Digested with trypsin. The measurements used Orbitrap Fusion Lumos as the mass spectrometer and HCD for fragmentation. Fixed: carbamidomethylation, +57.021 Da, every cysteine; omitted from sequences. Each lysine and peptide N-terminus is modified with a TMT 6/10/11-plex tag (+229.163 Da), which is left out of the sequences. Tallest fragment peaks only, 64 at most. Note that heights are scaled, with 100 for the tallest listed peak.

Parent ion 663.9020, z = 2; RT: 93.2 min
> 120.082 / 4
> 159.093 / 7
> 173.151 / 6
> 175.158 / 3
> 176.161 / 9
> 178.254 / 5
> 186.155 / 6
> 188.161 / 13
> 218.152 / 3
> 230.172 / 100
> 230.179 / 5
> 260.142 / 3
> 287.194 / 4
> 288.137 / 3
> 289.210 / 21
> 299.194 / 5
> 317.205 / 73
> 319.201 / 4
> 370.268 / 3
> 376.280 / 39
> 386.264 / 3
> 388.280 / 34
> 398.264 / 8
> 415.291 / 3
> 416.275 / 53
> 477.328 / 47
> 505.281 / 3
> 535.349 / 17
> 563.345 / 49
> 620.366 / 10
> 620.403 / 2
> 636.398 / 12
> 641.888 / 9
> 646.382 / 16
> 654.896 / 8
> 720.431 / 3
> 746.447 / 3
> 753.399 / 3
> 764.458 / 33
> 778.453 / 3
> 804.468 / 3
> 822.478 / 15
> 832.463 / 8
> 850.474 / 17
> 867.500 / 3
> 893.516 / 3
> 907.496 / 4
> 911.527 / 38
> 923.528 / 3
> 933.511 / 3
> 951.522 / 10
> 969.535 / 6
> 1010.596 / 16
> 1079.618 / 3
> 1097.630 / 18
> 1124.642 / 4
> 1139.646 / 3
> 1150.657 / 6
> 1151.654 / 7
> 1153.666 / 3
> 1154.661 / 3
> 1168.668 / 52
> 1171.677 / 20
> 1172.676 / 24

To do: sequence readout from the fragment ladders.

Precursor (2+) at m/z 663.9020: neutral mass 1325.789 Da.

From a start of water plus a proton (19.018), the y ions read from the C-terminal end:
y1 376.280: +357.262 = K(+229.16)
y2 477.328: +101.048 = T
y4 764.458: +287.130 = a gap that could be M + R, or T + W
y5 911.527: +147.069 = F
y6 1010.596: +99.069 = V
Remaining mass between the last y ion and MH+: 316.20 = S with the terminal +229.16

Here is the b series, read from the N-terminus and starting from a proton (1.007):
b1 317.205: +316.198 = S with the terminal +229.16
b2 416.275: +99.070 = V
b3 563.345: +147.070 = F
b5 850.474: +287.129 = a gap that could be M + R, or T + W
b6 951.522: +101.048 = T
MH+ less water exceeds the last b ion by 357.26, corresponding to K(+229.16)

From these steps alone: SVF{287.129}TK.

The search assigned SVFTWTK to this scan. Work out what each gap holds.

TW weighs 287.127, for the gap of 287.129.
The peptide's calculated mass is 1325.775 Da.

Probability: 0.98
Annotated peaks: 120.082: Imm-F, 159.093: Imm-W, 230.172: cleaved tag, 260.142: internal-TW-CO, 288.137: internal-TW, 289.210: a1, 317.205: b1, 376.280: y1, 388.280: a2, 398.264: b2-H2O, 416.275: b2, 477.328: y2, 535.349: a3, 563.345: b3, 646.382: b4-H2O, 654.896: precursor-H2O 2+, 746.447: y4-H2O, 764.458: y4, 822.478: a5, 832.463: b5-H2O, 850.474: b5, 893.516: y5-H2O, 911.527: y5, 923.528: a6, 933.511: b6-H2O, 951.522: b6, 1010.596: y6